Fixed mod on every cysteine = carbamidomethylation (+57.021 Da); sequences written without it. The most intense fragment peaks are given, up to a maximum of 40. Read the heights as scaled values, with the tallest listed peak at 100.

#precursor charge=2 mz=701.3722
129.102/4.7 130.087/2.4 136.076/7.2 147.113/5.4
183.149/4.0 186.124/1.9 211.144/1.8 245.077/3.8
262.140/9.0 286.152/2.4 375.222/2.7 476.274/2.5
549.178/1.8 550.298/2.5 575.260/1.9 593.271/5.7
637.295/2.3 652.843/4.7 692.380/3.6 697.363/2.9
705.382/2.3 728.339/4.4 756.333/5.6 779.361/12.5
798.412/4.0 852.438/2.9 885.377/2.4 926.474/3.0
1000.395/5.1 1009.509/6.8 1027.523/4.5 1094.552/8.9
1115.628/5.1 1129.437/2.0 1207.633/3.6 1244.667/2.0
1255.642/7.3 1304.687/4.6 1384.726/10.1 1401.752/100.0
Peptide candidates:
- PPINQFTQTLDK: 0.99
PTMs: none
Monoisotopic mass: 1400.7300 Da
Mass error: -0.1 ppm
Explained intensity: 33%
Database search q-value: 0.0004
Residues whose order the peaks leave open: N4-Q5
What each peak is:
129.102,y1-H2O
130.087,y1-NH3
147.113,y1
262.140,y2
375.222,y3
476.274,y4
550.298,b5
652.843,y11²⁺
692.380,precursor-H2O²⁺
697.363,b6
705.382,y6
798.412,b7
852.438,y7
926.474,b8
1009.509,b9-H2O
1027.523,b9
1094.552,y9
1207.633,y10
1255.642,b11
1304.687,y11

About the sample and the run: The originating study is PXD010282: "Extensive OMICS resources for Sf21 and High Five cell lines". Species listed for the study: Spodoptera frugiperda and Trichoplusia ni. Sample conditions: strain: High Five; material: cells; extract: tryptic peptides, high pH reversed-phase prefractionated; method: MaxQuant Andromeda peak list, HCD FTMS. Proteolytic enzyme: trypsin. The peak lists were processed by MaxQuant, which moves fragments of known charge to their 1+ m/z.